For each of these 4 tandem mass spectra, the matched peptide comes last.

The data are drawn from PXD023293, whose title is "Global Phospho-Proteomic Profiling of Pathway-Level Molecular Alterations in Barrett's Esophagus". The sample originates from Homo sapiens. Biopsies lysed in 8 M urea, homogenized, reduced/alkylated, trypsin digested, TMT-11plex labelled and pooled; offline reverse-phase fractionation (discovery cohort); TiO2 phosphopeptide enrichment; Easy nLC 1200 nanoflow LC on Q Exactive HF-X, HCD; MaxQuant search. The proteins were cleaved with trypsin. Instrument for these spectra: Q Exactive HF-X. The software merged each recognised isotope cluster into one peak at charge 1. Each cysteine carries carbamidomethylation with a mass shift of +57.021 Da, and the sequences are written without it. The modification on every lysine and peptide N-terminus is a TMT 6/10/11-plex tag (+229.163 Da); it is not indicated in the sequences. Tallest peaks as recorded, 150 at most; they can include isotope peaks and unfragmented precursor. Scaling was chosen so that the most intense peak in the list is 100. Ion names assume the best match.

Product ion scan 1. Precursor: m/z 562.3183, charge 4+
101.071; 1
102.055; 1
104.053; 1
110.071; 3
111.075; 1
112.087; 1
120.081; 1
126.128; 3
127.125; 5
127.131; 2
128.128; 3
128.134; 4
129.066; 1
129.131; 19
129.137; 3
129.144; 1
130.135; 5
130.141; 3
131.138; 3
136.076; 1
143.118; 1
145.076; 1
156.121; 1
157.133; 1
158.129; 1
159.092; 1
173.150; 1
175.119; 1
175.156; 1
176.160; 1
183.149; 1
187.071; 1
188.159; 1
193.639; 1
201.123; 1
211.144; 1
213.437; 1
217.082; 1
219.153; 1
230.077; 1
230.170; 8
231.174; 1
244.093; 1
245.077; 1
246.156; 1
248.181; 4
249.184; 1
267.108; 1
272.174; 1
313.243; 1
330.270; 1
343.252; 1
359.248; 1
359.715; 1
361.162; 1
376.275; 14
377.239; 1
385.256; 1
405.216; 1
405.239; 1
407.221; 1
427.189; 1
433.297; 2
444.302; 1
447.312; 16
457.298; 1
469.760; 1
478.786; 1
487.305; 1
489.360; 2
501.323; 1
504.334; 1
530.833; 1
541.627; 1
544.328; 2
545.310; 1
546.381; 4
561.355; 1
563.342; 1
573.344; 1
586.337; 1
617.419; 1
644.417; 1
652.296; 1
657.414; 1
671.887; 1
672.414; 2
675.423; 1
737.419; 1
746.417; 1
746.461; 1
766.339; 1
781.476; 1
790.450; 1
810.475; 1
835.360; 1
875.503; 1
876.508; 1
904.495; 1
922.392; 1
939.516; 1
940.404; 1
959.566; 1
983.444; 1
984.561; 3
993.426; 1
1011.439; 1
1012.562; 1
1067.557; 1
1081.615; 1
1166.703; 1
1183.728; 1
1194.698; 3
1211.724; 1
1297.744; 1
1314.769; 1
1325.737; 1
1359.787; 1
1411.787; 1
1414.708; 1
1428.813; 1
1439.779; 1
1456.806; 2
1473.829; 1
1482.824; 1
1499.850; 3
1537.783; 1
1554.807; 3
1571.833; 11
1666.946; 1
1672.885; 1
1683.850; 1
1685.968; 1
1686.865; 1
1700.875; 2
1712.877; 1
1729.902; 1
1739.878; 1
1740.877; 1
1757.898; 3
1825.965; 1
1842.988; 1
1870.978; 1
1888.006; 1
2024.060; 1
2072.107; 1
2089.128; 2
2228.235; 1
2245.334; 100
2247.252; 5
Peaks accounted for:
* 376.275 = y1
* 489.360 = y2
* 546.381 = y3
* 675.423 = y4
* 790.450 = y5
* 904.495 = y6
* 193.639 = b1^2+
* 746.417 = b4
* 1211.724 = b8
* 671.887 = b9^2+
* 1456.806 = b10
* 1571.833 = b11
* 1700.875 = b12
* 1757.898 = b13
* 1870.978 = b14
* 359.248 = y1-NH3
* 657.414 = y4-H2O
* 1482.824 = y11-H2O
* 1842.988 = y14-H2O
* 984.561 = b6-NH3
* 1081.615 = b7-NH3
* 1194.698 = b8-NH3
* 1325.737 = b9-NH3
* 1439.779 = b10-NH3
* 1554.807 = b11-NH3
* 1683.850 = b12-NH3
* 1739.878 = b13-H2O
* 1740.877 = b13-NH3
* 1183.728 = a8
* 1428.813 = a10
* 1672.885 = a12
* 1729.902 = a13
* 102.055 = E immonium
* 104.053 = M immonium
* 112.087 = R-NH3 immonium
* 230.170 = cleaved tag
* 126.128 = reporter ion
* 127.125 = reporter ion
* 127.131 = reporter ion
* 128.128 = reporter ion
* 128.134 = reporter ion
* 129.131 = reporter ion
* 129.137 = reporter ion
* 129.144 = reporter ion
* 130.135 = reporter ion
* 130.141 = reporter ion
* 131.138 = reporter ion
* 231.174 = cleaved tag isotope
Top hit: RSCLVRPLMNDEGLK
Posterior probability: 90%
Not ruled out: none

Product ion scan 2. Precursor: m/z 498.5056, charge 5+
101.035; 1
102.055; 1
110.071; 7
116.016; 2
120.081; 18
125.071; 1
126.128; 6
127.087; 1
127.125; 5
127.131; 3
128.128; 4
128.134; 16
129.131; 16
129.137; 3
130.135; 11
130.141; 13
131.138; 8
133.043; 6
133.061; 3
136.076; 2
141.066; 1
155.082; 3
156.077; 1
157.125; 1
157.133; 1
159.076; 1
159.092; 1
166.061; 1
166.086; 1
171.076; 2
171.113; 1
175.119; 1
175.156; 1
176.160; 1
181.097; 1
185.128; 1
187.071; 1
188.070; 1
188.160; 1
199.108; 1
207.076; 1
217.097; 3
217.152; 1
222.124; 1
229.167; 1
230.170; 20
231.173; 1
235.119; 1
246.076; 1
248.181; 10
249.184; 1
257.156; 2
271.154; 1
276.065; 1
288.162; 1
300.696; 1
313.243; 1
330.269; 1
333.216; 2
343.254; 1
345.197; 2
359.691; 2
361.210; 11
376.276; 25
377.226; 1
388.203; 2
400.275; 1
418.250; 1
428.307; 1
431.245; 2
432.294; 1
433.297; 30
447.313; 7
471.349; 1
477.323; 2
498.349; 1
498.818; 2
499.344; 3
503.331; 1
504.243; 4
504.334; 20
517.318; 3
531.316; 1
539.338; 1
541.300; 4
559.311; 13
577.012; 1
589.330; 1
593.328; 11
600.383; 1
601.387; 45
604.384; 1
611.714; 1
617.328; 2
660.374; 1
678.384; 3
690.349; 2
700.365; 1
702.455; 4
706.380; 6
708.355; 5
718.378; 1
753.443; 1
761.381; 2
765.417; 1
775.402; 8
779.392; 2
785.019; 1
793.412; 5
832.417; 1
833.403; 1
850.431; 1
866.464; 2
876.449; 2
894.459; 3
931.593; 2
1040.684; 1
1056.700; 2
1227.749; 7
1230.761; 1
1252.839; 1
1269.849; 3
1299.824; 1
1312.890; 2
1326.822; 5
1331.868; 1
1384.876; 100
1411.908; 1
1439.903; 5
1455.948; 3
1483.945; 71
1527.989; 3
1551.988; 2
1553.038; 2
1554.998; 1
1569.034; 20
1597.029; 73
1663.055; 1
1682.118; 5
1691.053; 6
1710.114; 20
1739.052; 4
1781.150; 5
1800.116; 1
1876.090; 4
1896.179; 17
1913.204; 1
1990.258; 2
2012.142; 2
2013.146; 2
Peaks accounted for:
* 376.276 = y1
* 433.297 = y2
* 217.152 = y2^2+
* 593.328 = y3
* 708.355 = y4
* 779.392 = y5
* 345.197 = b1
* 702.455 = b2
* 1269.849 = b5
* 1384.876 = b6
* 1483.945 = b7
* 1597.029 = b8
* 1710.114 = b9
* 1781.150 = b10
* 1896.179 = b11
* 690.349 = y4-H2O
* 761.381 = y5-H2O
* 1455.948 = a7
* 1569.034 = a8
* 1682.118 = a9
* 157.133 = internal IA-CO
* 159.076 = internal AD-CO
* 185.128 = internal IA
* 187.071 = internal AD
* 276.065 = internal DC
* 471.349 = internal LK
* 133.043 = C(cam) immonium
* 230.170 = cleaved tag
* 126.128 = reporter ion
* 127.125 = reporter ion
* 127.131 = reporter ion
* 128.128 = reporter ion
* 128.134 = reporter ion
* 129.131 = reporter ion
* 129.137 = reporter ion
* 130.135 = reporter ion
* 130.141 = reporter ion
* 131.138 = reporter ion
* 231.173 = cleaved tag isotope
Top hit: DKPLKDVIIADCGK
Posterior probability: 99%
Not ruled out: none

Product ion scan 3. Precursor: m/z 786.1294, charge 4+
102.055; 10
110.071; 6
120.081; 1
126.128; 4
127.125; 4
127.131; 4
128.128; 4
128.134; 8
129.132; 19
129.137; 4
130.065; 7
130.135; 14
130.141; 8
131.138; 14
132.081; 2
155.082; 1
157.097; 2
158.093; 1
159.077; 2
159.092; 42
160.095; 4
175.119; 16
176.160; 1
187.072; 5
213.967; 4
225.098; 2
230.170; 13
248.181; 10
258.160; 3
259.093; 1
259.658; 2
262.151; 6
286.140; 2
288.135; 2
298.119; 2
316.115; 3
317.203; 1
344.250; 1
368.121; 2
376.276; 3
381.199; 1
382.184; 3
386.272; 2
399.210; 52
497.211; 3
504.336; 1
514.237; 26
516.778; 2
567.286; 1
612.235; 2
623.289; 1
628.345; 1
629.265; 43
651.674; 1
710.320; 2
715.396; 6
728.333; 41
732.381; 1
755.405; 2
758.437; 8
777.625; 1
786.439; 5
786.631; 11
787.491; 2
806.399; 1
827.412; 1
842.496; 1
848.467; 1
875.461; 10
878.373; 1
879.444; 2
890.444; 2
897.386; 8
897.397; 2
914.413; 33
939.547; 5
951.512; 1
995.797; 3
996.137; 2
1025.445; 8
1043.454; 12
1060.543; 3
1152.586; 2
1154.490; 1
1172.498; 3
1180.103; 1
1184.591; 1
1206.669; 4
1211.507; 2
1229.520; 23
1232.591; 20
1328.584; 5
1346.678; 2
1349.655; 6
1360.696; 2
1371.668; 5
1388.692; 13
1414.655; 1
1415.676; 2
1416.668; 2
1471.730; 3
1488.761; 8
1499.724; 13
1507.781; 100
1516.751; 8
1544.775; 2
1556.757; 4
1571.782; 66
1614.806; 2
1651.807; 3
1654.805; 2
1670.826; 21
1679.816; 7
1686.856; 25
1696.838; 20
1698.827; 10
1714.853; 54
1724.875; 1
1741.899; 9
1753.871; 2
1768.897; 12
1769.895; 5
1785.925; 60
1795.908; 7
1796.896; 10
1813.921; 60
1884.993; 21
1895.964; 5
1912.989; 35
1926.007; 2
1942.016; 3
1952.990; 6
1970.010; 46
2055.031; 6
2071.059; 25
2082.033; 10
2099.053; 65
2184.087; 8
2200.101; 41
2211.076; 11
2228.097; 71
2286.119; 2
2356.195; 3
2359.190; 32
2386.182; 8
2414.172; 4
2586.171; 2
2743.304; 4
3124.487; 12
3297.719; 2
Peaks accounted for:
* 175.119 = y1
* 262.151 = y2
* 399.210 = y3
* 514.237 = y4
* 629.265 = y5
* 728.333 = y6
* 914.413 = y7
* 1043.454 = y8
* 1172.498 = y9
* 1229.520 = y10
* 1328.584 = y11
* 386.272 = b1
* 875.461 = b5
* 1060.543 = b7
* 1232.591 = b9
* 1388.692 = b10
* 1516.751 = b11
* 1714.853 = b13
* 1813.921 = b14
* 1912.989 = b15
* 1970.010 = b16
* 2099.053 = b17
* 2228.097 = b18
* 2414.172 = b19
* 2743.304 = b22
* 158.093 = y1-NH3
* 381.199 = y3-H2O
* 382.184 = y3-NH3
* 497.211 = y4-NH3
* 612.235 = y5-NH3
* 710.320 = y6-H2O
* 897.386 = y7-NH3
* 1025.445 = y8-H2O
* 1154.490 = y9-H2O
* 1211.507 = y10-H2O
* 628.345 = b3-NH3
* 1371.668 = b10-NH3
* 1499.724 = b11-NH3
* 1696.838 = b13-H2O
* 1795.908 = b14-H2O
* 1796.896 = b14-NH3
* 1895.964 = b15-NH3
* 1952.990 = b16-NH3
* 2082.033 = b17-NH3
* 2211.076 = b18-NH3
* 1360.696 = a10
* 1488.761 = a11
* 1686.856 = a13
* 1785.925 = a14
* 1884.993 = a15
* 1942.016 = a16
* 2071.059 = a17
* 2200.101 = a18
* 2386.182 = a19
* 157.097 = internal VG
* 159.077 = internal EG-CO
* 187.072 = internal EG
* 225.098 = internal HS
* 259.093 = internal EE
* 286.140 = internal VGE
* 316.115 = internal GEE
* 368.121 = internal DDH
* 102.055 = E immonium
* 110.071 = H immonium
* 159.092 = W immonium
* 230.170 = cleaved tag
* 126.128 = reporter ion
* 127.125 = reporter ion
* 127.131 = reporter ion
* 128.128 = reporter ion
* 128.134 = reporter ion
* 129.132 = reporter ion
* 129.137 = reporter ion
* 130.135 = reporter ion
* 130.141 = reporter ion
* 131.138 = reporter ion
* 160.095 = W immonium isotope
Top hit: RCVTEGQGDRQPTVVGEEWVDDHSR
Posterior probability: 99%
Not ruled out: none

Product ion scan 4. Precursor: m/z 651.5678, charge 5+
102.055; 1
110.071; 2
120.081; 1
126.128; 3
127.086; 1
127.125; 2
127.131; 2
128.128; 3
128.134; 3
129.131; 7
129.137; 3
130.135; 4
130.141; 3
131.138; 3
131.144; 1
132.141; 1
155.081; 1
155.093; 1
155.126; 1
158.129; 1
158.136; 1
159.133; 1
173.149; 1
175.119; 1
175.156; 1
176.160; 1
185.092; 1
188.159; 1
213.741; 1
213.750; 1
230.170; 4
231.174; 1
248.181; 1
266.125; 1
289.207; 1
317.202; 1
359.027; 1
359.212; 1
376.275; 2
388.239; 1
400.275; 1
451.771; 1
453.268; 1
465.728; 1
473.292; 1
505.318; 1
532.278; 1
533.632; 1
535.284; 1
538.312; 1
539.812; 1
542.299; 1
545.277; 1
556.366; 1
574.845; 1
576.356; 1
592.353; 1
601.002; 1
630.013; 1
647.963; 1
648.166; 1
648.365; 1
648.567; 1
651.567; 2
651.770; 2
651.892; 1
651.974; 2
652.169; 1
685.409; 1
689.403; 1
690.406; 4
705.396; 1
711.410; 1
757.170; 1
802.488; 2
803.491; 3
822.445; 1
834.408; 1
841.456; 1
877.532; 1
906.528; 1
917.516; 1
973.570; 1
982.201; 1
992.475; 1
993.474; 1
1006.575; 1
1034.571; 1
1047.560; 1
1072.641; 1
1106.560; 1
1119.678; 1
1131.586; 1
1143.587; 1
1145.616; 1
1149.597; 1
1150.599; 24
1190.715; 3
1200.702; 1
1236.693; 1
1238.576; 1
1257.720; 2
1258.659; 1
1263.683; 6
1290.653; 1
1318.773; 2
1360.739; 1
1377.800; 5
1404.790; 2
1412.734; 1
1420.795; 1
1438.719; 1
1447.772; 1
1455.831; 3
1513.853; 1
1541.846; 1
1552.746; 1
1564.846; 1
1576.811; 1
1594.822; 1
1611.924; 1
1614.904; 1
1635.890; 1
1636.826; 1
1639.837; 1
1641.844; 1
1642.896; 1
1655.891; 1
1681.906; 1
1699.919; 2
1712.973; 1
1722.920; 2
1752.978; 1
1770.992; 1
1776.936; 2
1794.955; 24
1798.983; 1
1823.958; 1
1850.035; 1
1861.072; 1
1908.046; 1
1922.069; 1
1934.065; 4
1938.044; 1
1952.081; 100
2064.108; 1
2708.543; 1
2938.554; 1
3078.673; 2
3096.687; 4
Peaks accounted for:
* 376.275 = y1
* 505.318 = y2
* 576.356 = y3
* 705.396 = y4
* 1119.678 = y6
* 1190.715 = y7
* 1318.773 = y8
* 1455.831 = y9
* 1611.924 = y11
* 1712.973 = y12
* 1850.035 = y13
* 359.212 = b1
* 545.277 = b3
* 451.771 = b4^2+
* 973.570 = b5
* 1072.641 = b6
* 1200.702 = b7
* 1257.720 = b8
* 1404.790 = b9
* 1541.846 = b10
* 1642.896 = b11
* 1699.919 = b12
* 1798.983 = b13
* 2064.108 = b15
* 1681.906 = b12-H2O
* 841.456 = b12-H2O^2+
* 1513.853 = a10
* 1614.904 = a11
* 1770.992 = a13
* 647.963 = precursor-H2O^5+
* 648.166 = precursor-NH3^5+
* 651.567 = precursor^5+
* 102.055 = E immonium
* 110.071 = H immonium
* 120.081 = F immonium
* 230.170 = cleaved tag
* 126.128 = reporter ion
* 127.125 = reporter ion
* 127.131 = reporter ion
* 128.128 = reporter ion
* 128.134 = reporter ion
* 129.131 = reporter ion
* 129.137 = reporter ion
* 130.135 = reporter ion
* 130.141 = reporter ion
* 131.138 = reporter ion
* 131.144 = reporter ion
* 132.141 = reporter ion isotope
* 231.174 = cleaved tag isotope
* 648.365 = precursor-NH3^5+ isotope
* 648.567 = precursor-NH3^5+ 2nd isotope
* 651.770 = precursor^5+ isotope
* 651.974 = precursor^5+ 2nd isotope
* 652.169 = precursor^5+ 3rd isotope
Top hit: EADKAVQGFHTGVHQAGKEAEK
Posterior probability: 90%
Not ruled out: none